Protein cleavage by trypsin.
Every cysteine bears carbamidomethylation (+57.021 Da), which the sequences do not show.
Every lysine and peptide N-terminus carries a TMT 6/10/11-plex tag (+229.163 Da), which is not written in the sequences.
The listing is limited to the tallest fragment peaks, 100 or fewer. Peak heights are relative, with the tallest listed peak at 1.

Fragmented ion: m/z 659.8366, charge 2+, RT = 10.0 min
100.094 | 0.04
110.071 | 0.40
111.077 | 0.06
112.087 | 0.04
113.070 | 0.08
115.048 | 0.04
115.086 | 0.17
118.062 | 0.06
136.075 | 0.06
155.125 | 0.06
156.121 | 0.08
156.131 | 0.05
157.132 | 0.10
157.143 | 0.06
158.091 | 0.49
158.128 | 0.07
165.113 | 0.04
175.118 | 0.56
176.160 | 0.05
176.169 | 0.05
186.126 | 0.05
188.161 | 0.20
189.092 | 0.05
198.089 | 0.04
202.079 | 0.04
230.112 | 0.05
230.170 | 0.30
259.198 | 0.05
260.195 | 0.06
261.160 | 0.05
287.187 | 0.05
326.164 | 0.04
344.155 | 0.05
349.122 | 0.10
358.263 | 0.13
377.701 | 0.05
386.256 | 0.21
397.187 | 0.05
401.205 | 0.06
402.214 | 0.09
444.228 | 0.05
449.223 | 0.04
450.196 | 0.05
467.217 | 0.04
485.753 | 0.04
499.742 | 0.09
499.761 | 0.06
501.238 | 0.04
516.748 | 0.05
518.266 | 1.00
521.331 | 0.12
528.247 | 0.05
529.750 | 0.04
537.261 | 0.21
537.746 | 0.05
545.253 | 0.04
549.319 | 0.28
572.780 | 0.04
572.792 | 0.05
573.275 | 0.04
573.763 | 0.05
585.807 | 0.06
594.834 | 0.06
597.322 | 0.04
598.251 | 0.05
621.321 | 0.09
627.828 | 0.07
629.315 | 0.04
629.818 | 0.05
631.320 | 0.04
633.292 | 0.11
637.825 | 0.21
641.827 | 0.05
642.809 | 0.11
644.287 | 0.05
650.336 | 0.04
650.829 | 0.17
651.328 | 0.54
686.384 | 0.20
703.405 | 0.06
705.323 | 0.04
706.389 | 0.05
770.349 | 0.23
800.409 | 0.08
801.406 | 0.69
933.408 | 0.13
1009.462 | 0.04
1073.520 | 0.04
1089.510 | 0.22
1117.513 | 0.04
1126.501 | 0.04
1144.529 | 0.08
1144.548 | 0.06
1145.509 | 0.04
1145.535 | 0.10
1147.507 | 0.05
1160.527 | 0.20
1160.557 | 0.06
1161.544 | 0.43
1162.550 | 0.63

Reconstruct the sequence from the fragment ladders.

The 2+ precursor ion, m/z 659.8366, has neutral mass 1317.659 Da.

y series (read from the C-terminus; start 19.018, water plus a proton):
y1 175.118: +156.100 = R
y 518.266: +343.148 = an unresolved gap
y 633.292: +115.026 = D
y 770.349: +137.057 = H
y 933.408: +163.059 = Y
Going from the last y ion to the whole peptide (MH+): 385.26 = a gap that could be R, or G + V, after taking off the terminal +229.16

b series, read from the N-terminus, starting from a proton (1.007):
b1 287.187: +286.180 = G with the terminal +229.16
b2 386.256: +99.069 = V
b3 549.319: +163.063 = Y
b4 686.384: +137.065 = H
b5 801.406: +115.022 = D
b 1073.520: +272.114 = an unresolved gap
b 1144.548: +71.028 = A
(MH+ - H2O) less the final b ion: 156.11 = R

Result: GVYHD(272.114 Da)AR, incomplete where a mass is shown.

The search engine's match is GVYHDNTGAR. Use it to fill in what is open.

272.114 = NTG (calculated 272.112)
The whole peptide comes to 1317.663 Da, against 1317.659 measured.

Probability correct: 0.99
Marked peaks:
y1: 175.12
y5: 518.27
y6: 633.29
y7: 770.35
y8: 933.41
y8^2: 467.22
y9^2: 516.75
b1: 287.19
b2: 386.26
b3: 549.32
b4: 686.38
b5: 801.41
b5^2: 401.21
b8: 1073.52
b8^2: 537.26
b9: 1144.55
b9^2: 572.78
y1-17: 158.09
y5-17: 501.24
b6-18^2: 449.22
b7-18^2: 499.74
a1: 259.20
a2: 358.26
a3: 521.33
precursor-18^2: 650.83
precursor-17^2: 651.33
internal TGA: 230.11
internal NTGA: 344.16
immonium H: 110.07
immonium R-17: 112.09
immonium Y: 136.08
tag ion: 230.17